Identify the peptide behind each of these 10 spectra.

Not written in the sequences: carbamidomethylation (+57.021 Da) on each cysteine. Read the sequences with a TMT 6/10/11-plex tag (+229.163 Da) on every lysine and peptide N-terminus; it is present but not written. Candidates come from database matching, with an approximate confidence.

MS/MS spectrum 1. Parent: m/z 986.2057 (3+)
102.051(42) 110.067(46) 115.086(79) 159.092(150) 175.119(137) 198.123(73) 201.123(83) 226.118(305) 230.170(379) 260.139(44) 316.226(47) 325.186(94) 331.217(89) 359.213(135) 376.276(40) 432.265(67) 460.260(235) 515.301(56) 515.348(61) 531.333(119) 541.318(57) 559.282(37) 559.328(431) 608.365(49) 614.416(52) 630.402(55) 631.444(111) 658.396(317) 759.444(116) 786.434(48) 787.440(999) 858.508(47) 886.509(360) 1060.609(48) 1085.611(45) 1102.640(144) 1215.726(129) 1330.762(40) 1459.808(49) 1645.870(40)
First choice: ETVVEVPQVTWEDIGGLEDVKR 99%
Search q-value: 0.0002
Neutral mass: 2955.595 Da
Interpreted peaks:
y1: 175.119
y3: 631.444
y3²⁺: 316.226
y8: 1102.640
y9: 1215.726
y9²⁺: 608.365
y10: 1330.762
y12: 1645.870
b1: 359.213
b2: 460.260
b3: 559.328
b4: 658.396
b5: 787.440
b6: 886.509
y2-NH3: 515.348
y3-NH3: 614.416
y8-NH3: 1085.611
b3-H2O: 541.318
a1: 331.217
a2: 432.265
a3: 531.333
a4: 630.402
a5: 759.444
a6: 858.508
int(PQ-CO): 198.123
int(TV): 201.123
int(PQ): 226.118
int(VPQ): 325.186
imm. W: 159.092
tag ion: 230.170

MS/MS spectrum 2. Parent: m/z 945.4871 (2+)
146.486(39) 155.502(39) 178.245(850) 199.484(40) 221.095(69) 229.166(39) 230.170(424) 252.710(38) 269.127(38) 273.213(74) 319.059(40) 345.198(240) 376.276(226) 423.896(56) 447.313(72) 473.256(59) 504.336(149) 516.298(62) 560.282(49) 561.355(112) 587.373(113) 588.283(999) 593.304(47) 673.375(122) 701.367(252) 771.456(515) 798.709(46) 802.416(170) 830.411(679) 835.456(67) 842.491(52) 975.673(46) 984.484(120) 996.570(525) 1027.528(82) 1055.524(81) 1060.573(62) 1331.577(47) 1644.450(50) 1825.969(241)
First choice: DQDLEPGAPSM[Oxidation]GAK 99%
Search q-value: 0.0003
Neutral mass: 1888.960 Da
Interpreted peaks:
y1: 376.276
y2: 447.313
y3: 504.336
y6: 835.456
y9: 1060.573
b1: 345.198
b2: 473.256
b3: 588.283
b4: 701.367
b5: 830.411
b7: 984.484
b8: 1055.524
y4-CH4SO: 587.373
y6-CH4SO: 771.456
y7-CH4SO: 842.491
y9-CH4SO: 996.570
a4: 673.375
a5: 802.416
a8: 1027.528
tag ion: 230.170

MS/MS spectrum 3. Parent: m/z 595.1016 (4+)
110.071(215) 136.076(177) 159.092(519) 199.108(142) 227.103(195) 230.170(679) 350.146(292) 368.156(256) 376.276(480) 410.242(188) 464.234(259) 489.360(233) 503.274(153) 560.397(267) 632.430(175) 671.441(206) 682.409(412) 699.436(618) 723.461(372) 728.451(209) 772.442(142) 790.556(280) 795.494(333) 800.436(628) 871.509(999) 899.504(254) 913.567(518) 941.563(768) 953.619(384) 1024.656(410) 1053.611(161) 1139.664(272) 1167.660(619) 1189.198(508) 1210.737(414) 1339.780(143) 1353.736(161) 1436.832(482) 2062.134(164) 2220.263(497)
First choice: ARLEIEPEWAYGKK 99%
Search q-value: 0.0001
Neutral mass: 2376.377 Da
Interpreted peaks:
y1: 376.276
y3: 790.556
y4: 953.619
y5: 1024.656
y6: 1210.737
y7: 1339.780
y8: 1436.832
b4: 699.436
b6: 941.563
b8: 1167.660
b9: 1353.736
b4-NH3: 682.409
b5-NH3: 795.494
a4: 671.441
a6: 913.567
a8: 1139.664
precursor²⁺: 1189.198
int(EP-CO): 199.108
int(EP): 227.103
imm. Y: 136.076
imm. W: 159.092
tag ion: 230.170

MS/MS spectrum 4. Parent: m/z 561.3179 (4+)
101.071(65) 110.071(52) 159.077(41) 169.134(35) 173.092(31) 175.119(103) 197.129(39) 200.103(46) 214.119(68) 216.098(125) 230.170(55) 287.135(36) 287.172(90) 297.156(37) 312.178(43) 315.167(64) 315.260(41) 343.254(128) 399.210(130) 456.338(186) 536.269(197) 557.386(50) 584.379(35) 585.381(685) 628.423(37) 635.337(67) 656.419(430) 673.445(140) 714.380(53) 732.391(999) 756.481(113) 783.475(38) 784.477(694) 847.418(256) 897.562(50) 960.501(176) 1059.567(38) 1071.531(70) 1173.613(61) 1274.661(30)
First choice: LLEAQIATGGVIDPVHSHR 99%
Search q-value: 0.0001
Neutral mass: 2241.242 Da
Interpreted peaks:
y1: 175.119
y2: 312.178
y3: 399.210
y4: 536.269
y5: 635.337
y6: 732.391
y7: 847.418
y8: 960.501
y9: 1059.567
y11: 1173.613
y12: 1274.661
b1: 343.254
b2: 456.338
b3: 585.381
b4: 656.419
b5: 784.477
b6: 897.562
y6-H2O: 714.380
a1: 315.260
a3: 557.386
a4: 628.423
a5: 756.481
int(TG): 159.077
int(PV-CO): 169.134
int(AT): 173.092
int(PV): 197.129
int(AQ): 200.103
int(GGV): 214.119
int(TGG): 216.098
int(ATGG): 287.135
int(TGGV): 315.167
imm. Q: 101.071
imm. H: 110.071
tag ion: 230.170

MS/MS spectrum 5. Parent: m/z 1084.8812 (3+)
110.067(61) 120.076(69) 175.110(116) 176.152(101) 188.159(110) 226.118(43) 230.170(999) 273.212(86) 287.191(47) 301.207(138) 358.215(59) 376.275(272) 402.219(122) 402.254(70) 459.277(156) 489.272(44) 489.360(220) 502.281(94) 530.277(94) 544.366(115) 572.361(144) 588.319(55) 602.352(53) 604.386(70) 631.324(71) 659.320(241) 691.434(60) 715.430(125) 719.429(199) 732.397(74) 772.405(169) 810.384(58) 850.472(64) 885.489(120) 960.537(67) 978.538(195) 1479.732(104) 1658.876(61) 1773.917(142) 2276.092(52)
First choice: GDGAELIWDKDDPSAMDFVTSAANLR 90%
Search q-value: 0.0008
Neutral mass: 3251.622 Da
Interpreted peaks:
y7: 732.397
y9: 978.538
y14: 1479.732
b1: 287.191
b2: 402.219
b4: 530.277
b5: 659.320
b6: 772.405
b7: 885.489
b11: 1658.876
b12: 1773.917
a4: 502.281
a5: 631.324
int(DKD): 588.319
tag ion: 230.170

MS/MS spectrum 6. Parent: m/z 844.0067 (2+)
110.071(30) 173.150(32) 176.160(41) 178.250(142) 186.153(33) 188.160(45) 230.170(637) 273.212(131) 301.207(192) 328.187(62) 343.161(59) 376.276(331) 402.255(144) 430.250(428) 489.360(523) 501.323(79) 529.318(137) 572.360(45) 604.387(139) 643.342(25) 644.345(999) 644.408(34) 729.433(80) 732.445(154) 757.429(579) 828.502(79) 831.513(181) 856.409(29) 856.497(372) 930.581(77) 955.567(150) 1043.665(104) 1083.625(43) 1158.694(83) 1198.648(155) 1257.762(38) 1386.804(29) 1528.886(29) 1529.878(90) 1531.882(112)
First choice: AEVDLVVQDLK 99%
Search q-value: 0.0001
Neutral mass: 1685.999 Da
Interpreted peaks:
y1: 376.276
y2: 489.360
y3: 604.387
y4: 732.445
y5: 831.513
y6: 930.581
y7: 1043.665
y8: 1158.694
y9: 1257.762
y10: 1386.804
b1: 301.207
b2: 430.250
b3: 529.318
b4: 644.345
b5: 757.429
b6: 856.497
b7: 955.567
b8: 1083.625
b9: 1198.648
a1: 273.212
a2: 402.255
a3: 501.323
a5: 729.433
a6: 828.502
int(VDL): 328.187
int(VQD): 343.161
tag ion: 230.170

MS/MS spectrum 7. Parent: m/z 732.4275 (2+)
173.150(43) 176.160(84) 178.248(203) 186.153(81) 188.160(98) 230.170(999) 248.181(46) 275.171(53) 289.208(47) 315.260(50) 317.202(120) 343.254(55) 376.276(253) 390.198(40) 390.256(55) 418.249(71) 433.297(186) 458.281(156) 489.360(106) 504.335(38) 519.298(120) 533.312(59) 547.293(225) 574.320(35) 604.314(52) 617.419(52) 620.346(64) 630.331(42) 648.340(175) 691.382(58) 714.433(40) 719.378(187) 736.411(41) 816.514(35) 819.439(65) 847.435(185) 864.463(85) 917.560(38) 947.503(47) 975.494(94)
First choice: STETAQQLK 99%
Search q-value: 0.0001
Neutral mass: 1462.840 Da
Interpreted peaks:
y1: 376.276
y2: 489.360
y3: 617.419
y5: 816.514
y6: 917.560
b1: 317.202
b2: 418.249
b3: 547.293
b4: 648.340
b5: 719.378
b6: 847.435
b7: 975.494
b4-H2O: 630.331
a1: 289.208
a2: 390.256
a3: 519.298
a4: 620.346
a5: 691.382
a6: 819.439
a7: 947.503
tag ion: 230.170

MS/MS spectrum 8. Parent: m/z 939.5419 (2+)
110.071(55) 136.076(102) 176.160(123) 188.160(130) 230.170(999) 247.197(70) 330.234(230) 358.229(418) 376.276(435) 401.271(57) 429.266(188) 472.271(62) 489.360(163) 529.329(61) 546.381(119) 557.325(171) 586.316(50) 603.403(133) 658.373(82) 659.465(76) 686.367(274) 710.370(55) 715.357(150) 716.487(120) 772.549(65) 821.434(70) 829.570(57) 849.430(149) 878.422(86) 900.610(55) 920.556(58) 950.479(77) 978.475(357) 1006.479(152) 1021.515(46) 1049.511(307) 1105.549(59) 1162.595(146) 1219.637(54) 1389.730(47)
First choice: QAQEYEALLNIK 99%
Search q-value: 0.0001
Neutral mass: 1877.069 Da
Interpreted peaks:
y1: 376.276
y2: 489.360
y3: 603.403
y4: 716.487
y5: 829.570
y6: 900.610
b1: 358.229
b2: 429.266
b3: 557.325
b4: 686.367
b5: 849.430
b6: 978.475
b7: 1049.511
b8: 1162.595
b10: 1389.730
a1: 330.234
a2: 401.271
a3: 529.329
a4: 658.373
a5: 821.434
a6: 950.479
a7: 1021.515
imm. Y: 136.076
tag ion: 230.170

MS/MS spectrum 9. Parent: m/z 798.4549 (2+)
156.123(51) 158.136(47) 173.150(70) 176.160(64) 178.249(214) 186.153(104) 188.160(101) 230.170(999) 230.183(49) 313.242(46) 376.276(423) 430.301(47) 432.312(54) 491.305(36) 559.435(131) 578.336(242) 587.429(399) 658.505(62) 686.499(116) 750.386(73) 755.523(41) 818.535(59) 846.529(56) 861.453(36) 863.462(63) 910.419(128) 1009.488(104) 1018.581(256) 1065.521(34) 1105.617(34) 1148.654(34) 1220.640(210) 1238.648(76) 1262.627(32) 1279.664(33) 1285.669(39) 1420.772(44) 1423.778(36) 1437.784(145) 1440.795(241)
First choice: KVCGDSDK 99%
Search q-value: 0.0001
Neutral mass: 1594.895 Da
Interpreted peaks:
y1: 376.276
y2: 491.305
y3: 578.336
y5: 750.386
y6: 910.419
y7: 1009.488
b1: 587.429
b2: 686.499
b3: 846.529
b5: 1018.581
b6: 1105.617
b7: 1220.640
a1: 559.435
a2: 658.505
a3: 818.535
tag ion: 230.170

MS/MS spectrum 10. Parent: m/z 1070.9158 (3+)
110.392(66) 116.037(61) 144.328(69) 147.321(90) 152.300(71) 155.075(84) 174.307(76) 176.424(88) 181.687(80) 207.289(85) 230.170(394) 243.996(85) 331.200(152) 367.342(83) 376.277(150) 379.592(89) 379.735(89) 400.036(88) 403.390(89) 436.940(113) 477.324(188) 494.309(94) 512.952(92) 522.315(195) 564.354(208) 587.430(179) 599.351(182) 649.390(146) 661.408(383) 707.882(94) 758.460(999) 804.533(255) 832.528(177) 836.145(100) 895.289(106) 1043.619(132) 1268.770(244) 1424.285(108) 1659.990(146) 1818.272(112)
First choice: KTGSPGGPGVSGGSPAGGAGGGSSGLPPSTK 90%
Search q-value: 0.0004
Neutral mass: 3209.726 Da
Interpreted peaks:
y1: 376.277
y2: 477.324
y3: 564.354
y4: 661.408
y5: 758.460
y5²⁺: 379.735
b1: 587.430
b4: 832.528
b7: 1043.619
b7²⁺: 522.315
b9²⁺: 599.351
a4: 804.533
tag ion: 230.170

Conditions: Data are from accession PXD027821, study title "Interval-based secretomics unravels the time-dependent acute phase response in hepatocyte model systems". Origin (species): Homo sapiens. Peptides were produced with trypsin as the protease. MS/MS acquired on Q Exactive.